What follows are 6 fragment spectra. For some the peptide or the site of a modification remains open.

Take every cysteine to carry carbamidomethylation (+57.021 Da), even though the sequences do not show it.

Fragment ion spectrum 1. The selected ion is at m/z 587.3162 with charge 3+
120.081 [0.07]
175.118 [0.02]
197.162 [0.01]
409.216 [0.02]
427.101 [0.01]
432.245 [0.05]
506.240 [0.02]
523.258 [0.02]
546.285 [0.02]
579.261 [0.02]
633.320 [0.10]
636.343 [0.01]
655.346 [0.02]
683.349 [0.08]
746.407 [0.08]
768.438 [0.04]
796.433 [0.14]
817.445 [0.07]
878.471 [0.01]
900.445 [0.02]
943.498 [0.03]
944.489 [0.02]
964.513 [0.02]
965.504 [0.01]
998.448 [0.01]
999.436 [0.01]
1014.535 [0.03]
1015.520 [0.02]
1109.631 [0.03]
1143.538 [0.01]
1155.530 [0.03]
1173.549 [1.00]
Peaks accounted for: Imm-F 120.081, y4 432.245, y5 546.285, y6 633.320, b6 683.349, y7 746.407, a7 768.438, b7 796.433, y8 817.445, b8 943.498, y9 964.513, b9 1014.535
Peptide: NTDRPVIFALSNPTSK
How sure: 0.90
Theoretical neutral mass: 1758.9264 Da; Species: Trichoplusia ni

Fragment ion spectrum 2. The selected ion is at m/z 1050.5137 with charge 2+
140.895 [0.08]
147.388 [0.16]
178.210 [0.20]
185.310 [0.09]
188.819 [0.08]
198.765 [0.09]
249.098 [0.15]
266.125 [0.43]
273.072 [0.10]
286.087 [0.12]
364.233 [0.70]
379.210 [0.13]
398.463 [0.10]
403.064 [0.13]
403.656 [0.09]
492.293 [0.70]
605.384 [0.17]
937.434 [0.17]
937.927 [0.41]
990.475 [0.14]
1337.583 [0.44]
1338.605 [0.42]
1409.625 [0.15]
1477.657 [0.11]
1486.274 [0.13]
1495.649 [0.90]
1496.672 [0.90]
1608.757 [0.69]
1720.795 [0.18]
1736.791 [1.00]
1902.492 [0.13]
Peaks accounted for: internal HQ 266.125, b3 364.233, internal IHQ 379.210, b4 492.293, b5 605.384, y16++ 937.434, y8 990.475, y11 1337.583, y13-H2O 1477.657, y13 1495.649, y14 1608.757, y15 1736.791
Peptide: LIHQLSASMEQEEAMINR
How sure: 0.90
Theoretical neutral mass: 2099.0140 Da

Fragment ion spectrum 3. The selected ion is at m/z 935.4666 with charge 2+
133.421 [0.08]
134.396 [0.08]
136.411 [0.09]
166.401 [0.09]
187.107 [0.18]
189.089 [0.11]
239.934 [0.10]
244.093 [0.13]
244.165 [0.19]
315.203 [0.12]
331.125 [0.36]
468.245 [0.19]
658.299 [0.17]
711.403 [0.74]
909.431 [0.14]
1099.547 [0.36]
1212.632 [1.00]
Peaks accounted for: a2 187.107, internal EN 244.093, y2 244.165, y3 315.203, internal SEN 331.125, internal PIGEA 468.245, b6 658.299, y7 711.403, y10 1099.547, y11 1212.632
Peptide: DVSENIIDCLPIGEAPK
How sure: 0.90
Theoretical neutral mass: 1868.9190 Da; Species: Trichoplusia ni

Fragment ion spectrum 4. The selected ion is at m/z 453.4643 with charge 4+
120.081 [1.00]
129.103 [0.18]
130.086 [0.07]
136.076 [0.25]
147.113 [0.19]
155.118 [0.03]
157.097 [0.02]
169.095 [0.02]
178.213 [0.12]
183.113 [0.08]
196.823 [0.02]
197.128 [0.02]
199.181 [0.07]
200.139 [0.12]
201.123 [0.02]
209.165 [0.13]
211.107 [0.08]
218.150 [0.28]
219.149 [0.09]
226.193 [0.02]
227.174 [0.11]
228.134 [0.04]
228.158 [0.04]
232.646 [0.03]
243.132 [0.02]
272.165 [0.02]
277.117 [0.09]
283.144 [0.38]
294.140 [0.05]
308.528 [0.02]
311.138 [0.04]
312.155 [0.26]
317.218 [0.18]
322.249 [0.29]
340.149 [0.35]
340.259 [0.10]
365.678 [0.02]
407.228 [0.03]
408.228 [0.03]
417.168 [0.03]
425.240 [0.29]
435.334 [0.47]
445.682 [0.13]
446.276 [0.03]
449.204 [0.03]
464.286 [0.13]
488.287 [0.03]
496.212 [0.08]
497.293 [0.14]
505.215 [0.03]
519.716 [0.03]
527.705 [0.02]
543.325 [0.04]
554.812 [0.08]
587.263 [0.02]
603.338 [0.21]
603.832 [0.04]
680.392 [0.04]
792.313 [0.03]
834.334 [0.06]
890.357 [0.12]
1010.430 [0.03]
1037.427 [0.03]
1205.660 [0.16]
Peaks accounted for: Imm-F 120.081, y1-H2O 129.103, y1-NH3 130.086, Imm-Y 136.076, y1 147.113, y2-H2O 200.139, y2-NH3 201.123, y2 218.150, y4++ 232.646, a2 283.144, b2 311.138, y3 317.218, y4-H2O 446.276, b7++ 449.204, y4 464.286, internal PHTHN 587.263, b8-H2O 1010.430
Peptide: FYPHTHNMDGFFVAK
How sure: 0.90
Theoretical neutral mass: 1809.8297 Da; Species: Trichoplusia ni

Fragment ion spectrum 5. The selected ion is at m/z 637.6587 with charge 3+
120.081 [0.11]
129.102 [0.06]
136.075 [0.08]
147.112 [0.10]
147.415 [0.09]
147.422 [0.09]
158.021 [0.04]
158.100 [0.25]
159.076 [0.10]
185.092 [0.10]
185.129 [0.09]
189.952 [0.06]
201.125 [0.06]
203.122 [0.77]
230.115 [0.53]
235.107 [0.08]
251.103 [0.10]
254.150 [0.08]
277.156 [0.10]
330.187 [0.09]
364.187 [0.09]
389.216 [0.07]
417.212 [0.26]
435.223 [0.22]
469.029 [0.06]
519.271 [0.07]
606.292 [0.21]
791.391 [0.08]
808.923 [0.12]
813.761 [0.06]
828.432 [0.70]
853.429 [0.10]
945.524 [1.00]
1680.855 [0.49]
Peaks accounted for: y1-H2O 129.102, Imm-Y 136.075, y1 147.112, a2 203.122, b3 330.187, y14++ 791.391, y7 828.432, y15 1680.855
Peptide: MVVAM(+15.99)EHGVIPGNLHYK
How sure: 0.70
Runners-up: M(+15.99)VVAMEHGVIPGNLHYK 0.20
Species: Trichoplusia ni

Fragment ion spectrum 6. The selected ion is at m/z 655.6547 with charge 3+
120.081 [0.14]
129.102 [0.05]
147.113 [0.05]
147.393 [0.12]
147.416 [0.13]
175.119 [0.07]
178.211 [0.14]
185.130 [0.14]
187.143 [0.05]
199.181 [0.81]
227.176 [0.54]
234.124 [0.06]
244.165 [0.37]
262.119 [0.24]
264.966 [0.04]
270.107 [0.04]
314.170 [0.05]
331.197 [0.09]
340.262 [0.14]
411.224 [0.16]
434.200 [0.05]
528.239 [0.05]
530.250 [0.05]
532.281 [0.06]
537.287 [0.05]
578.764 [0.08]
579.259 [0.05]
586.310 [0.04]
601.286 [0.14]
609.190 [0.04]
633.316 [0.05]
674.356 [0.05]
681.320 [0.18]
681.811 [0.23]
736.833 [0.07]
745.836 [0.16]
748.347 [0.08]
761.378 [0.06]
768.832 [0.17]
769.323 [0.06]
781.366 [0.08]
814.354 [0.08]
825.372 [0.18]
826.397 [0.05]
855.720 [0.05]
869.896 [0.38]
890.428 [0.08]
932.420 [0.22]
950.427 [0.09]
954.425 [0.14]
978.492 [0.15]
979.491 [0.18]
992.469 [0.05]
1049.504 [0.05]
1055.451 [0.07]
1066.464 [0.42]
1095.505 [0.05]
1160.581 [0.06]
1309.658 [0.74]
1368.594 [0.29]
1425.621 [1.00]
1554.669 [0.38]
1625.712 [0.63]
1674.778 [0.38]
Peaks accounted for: y1 175.119, internal LA 185.130, a2 199.181, b2 227.176, internal GPD 270.107, internal LAE 314.170, b3 340.262, y9++ 528.239, y4 530.250, y5-CH4SO 537.287, y10++ 578.764, y5 601.286, y7-CH4SO 761.378, y14-H2O++ 768.832, y14-NH3++ 769.323, y7 825.372, y16++ 869.896, y8-CH4SO 890.428, y8 954.425, y12 1368.594, y13 1425.621, y14 1554.669, y15 1625.712, y16-CH4SO 1674.778
Peptide: LILAEGPDTTESHAM(+15.99)AHR
How sure: 0.99
Theoretical neutral mass: 1963.9422 Da; Species: Trichoplusia ni

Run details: Organisms in this study: Spodoptera frugiperda and Trichoplusia ni. Protein cleavage by trypsin. Fragment m/z values are singly charged equivalents where a charge could be assigned, and as recorded otherwise.